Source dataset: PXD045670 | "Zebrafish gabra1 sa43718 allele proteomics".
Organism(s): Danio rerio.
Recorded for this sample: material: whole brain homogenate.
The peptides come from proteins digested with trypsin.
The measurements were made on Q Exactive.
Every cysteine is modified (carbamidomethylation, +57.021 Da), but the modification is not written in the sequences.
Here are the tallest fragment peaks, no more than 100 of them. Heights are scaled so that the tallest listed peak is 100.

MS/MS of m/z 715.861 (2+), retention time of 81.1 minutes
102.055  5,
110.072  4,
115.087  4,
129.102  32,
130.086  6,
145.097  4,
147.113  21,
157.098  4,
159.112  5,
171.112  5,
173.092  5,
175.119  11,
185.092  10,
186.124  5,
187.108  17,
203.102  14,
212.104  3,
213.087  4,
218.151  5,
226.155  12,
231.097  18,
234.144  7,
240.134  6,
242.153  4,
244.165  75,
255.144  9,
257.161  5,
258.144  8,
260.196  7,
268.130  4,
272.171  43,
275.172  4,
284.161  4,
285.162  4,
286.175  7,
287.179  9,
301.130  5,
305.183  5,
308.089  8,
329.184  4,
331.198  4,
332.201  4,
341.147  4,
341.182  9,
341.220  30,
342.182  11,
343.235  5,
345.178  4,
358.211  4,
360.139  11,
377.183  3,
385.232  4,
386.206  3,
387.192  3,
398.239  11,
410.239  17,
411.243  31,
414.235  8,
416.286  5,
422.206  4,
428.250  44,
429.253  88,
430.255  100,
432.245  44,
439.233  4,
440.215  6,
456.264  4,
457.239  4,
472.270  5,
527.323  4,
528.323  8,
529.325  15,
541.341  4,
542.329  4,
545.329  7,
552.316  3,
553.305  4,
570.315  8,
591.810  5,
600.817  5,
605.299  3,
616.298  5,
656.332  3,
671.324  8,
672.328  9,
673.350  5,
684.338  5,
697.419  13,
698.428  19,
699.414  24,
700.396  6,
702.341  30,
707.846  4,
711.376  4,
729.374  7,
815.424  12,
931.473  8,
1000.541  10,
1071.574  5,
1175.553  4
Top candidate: TEEAGKLPNGESAK
Chance of being right: 99%
Chemical formula: C59H99N17O24
Theoretical neutral mass: 1429.7049 Da
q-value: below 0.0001
Protein: Chromodomain-helicase-DNA-binding protein 4a isoform X1 (chd4a, A0A8M9PRM2)
Location: 1686-1699
Organism: Danio rerio
Precursor neutral mass: 1429.707 Da
Residues whose order the peaks leave open: T1-E2, N9-E11
What each peak is: Imm-E 102.055, y1-H2O 129.102, y1-NH3 130.086, y1 147.113, a2 203.102, b2-H2O 213.087, y2 218.151, b2 231.097, y3 305.183, b3 360.139, y9++ 472.270, y12-H2O++ 591.810, y12++ 600.817, y6 605.299, b6 616.298, y13-H2O++ 656.332, y7-H2O 684.338, y7 702.341, b7-H2O 711.376, b7 729.374, y8 815.424, y10 1000.541, y11 1071.574